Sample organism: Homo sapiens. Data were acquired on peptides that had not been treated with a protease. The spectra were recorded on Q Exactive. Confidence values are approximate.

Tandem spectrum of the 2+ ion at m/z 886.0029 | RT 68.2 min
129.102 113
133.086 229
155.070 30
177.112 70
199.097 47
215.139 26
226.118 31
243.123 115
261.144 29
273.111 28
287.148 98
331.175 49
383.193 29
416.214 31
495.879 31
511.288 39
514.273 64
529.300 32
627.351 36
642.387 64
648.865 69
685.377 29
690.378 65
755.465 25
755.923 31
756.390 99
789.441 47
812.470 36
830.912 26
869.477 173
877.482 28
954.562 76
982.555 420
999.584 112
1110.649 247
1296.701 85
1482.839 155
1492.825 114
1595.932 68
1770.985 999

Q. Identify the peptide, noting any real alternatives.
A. DRLEIELLKGETILE
Conf.: confident, 99%

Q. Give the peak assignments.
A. 215.14 -> int. TI | 261.14 -> y2 | 416.21 -> int. KGET | 627.35 -> b5 | 648.87 -> b11 2+ | 685.38 -> y12-NH3 2+ | 690.38 -> b12-H2O 2+ | 755.92 -> b13 2+ | 756.39 -> b6 | 789.44 -> y7 | 812.47 -> b14 2+ | 869.48 -> b7 | 877.48 -> parent-NH3 2+ | 954.56 -> a8 | 982.56 -> b8 | 1110.65 -> b9 | 1296.70 -> b11 | 1482.84 -> y13-NH3 | 1492.83 -> b13-H2O | 1770.99 -> parent